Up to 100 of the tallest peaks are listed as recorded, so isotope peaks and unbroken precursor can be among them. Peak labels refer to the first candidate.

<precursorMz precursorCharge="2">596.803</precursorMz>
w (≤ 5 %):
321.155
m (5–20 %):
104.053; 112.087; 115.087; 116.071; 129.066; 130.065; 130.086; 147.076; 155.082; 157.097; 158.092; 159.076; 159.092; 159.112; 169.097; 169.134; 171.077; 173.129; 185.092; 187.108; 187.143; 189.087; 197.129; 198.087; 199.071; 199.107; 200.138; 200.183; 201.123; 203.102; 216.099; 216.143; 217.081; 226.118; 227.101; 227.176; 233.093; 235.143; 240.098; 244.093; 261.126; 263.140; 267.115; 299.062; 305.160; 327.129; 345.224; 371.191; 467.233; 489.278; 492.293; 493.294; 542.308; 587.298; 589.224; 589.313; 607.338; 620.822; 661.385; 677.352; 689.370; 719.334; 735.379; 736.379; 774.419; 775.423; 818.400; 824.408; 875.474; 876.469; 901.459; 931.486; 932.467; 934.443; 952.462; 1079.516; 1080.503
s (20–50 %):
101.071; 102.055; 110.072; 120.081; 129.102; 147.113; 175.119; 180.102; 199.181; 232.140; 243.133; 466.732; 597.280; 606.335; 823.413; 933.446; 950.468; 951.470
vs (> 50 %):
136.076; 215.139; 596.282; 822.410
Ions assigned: 101.071 [Imm-Q]; 102.055 [Imm-E]; 112.087 [Imm-R-NH3]; 120.081 [Imm-F]; 158.092 [y1-NH3]; 175.119 [y1]; 215.139 [a2]; 216.143 [a2 13C]; 232.140 [y2]; 243.133 [b2]; 345.224 [y3]; 371.191 [b3]; 466.732 [y8-H2O(2+)]; 467.233 [y8-H2O(2+) 13C]; 492.293 [y4]; 493.294 [y4 13C]; 589.313 [y5-NH3]; 606.335 [y5]; 607.338 [y5 13C]; 735.379 [y6]; 736.379 [y6 13C]; 822.410 [y7]; 823.413 [y7 13C]; 932.467 [y8-H2O]; 933.446 [y8-NH3]; 934.443 [y8-NH3 13C]; 950.468 [y8]; 951.470 [y8 13C]; 1079.516 [y9]
Plausible peptides:
  LEQSENFLGR [99%]
Formula: C51H81N15O18; Theoretical neutral mass: 1191.5884 Da; Bond coverage: 9 of 9; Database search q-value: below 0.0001; Species: Drosophila melanogaster; Order not shown by the fragments: none

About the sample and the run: Sample: Drosophila melanogaster. The proteins underwent trypsin digestion. Recorded with HCD fragmentation (instrument: Q Exactive).